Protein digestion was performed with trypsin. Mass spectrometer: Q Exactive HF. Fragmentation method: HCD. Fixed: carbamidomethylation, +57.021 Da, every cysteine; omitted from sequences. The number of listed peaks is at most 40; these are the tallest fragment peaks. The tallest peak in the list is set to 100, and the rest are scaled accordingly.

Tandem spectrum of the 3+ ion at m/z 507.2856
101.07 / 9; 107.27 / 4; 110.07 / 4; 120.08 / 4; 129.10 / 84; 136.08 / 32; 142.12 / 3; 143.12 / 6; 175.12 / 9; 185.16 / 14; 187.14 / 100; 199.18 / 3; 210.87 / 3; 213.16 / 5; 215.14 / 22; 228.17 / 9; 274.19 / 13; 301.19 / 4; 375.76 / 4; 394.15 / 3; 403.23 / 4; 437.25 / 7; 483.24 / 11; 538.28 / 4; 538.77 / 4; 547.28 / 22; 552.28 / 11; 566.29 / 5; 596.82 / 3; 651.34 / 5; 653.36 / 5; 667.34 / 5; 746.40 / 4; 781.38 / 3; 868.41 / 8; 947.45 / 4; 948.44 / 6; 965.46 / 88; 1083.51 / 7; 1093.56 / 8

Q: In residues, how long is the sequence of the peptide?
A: Length: 13 residues.

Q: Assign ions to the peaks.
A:
175.12 y1
274.19 y2
403.23 y3
566.29 y4
667.34 y5
781.38 y6
868.41 y7
965.46 y8
483.24 y8^2+
1093.56 y9
547.28 y9^2+
596.82 y10^2+
653.36 y11^2+
215.14 b2
947.45 y8-H2O
948.44 y8-NH3
538.28 y9-H2O^2+
538.77 y9-NH3^2+
187.14 a2
185.16 int(IV-CO)
213.16 int(IV)
228.17 int(VK)
136.08 immonium Y

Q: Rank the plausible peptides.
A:
- TLIVKPSNTYEVR (secure)

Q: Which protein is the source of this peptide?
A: Calreticulin (LOC116307343, A0A6P8J0L6, Actinia tenebrosa), residues 172 to 184.

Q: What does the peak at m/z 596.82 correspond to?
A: m/z 596.82 = y10^2+; the last 10 residues (VKPSNTYEVR), charge 2+.